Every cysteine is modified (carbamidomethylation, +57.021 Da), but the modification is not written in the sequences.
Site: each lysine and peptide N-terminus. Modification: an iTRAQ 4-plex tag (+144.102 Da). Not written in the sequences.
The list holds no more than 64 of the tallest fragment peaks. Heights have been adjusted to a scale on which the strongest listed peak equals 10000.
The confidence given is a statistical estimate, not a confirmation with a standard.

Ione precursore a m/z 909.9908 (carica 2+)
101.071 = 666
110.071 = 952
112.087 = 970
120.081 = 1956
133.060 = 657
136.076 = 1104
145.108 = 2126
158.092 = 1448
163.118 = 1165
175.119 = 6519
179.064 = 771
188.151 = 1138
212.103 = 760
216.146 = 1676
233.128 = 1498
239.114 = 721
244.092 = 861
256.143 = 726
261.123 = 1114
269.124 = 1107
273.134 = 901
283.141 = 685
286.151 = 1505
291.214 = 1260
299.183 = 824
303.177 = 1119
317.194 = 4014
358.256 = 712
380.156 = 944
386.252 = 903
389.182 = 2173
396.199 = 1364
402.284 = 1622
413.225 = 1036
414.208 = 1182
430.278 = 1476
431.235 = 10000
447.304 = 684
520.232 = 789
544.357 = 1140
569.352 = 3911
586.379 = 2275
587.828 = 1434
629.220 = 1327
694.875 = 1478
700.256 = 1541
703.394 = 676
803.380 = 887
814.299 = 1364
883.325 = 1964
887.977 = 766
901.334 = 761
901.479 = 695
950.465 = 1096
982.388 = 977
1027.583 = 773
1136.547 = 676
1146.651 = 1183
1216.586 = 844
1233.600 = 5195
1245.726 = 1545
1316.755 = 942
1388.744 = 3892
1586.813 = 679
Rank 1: ATIRPWGTFVDQQR (confident)
PTMs: only the fixed ones | Calculated mass: 1817.9659 Da | Error: +0.7 ppm | Matched intensity: 63% | Taxon: Mus musculus | Neutral mass: 1817.967 Da
Peak identities: Q immonium = 101.071, R-NH3 immonium = 112.087, F immonium = 120.081, whole tag = 145.108, y1-NH3+ = 158.092, y1+ = 175.119, a1+ = 188.151, b1+ = 216.146, internal DQ = 244.092, y2-NH3+ = 286.151, b2-H2O+ = 299.183, y2+ = 303.177, b2+ = 317.194, a3+ = 402.284, y3-H2O+ = 413.225, y3-NH3+ = 414.208, b3+ = 430.278, y3+ = 431.235, b4-NH3+ = 569.352, b4+ = 586.379, b9++ = 587.828, b11++ = 694.875, precursor-NH3++ = 901.479, y8+ = 950.465, b8+ = 1027.583, y9+ = 1136.547, y10+ = 1233.600, b11+ = 1388.744, y13-NH3+ = 1586.813

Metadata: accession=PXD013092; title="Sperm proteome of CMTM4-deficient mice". Derived from Mus musculus. Experimental condition: material: sperm; itraq mix: Cmtm4 knockout and wild type. The digesting enzyme was trypsin. Instrument of acquisition: Q Exactive.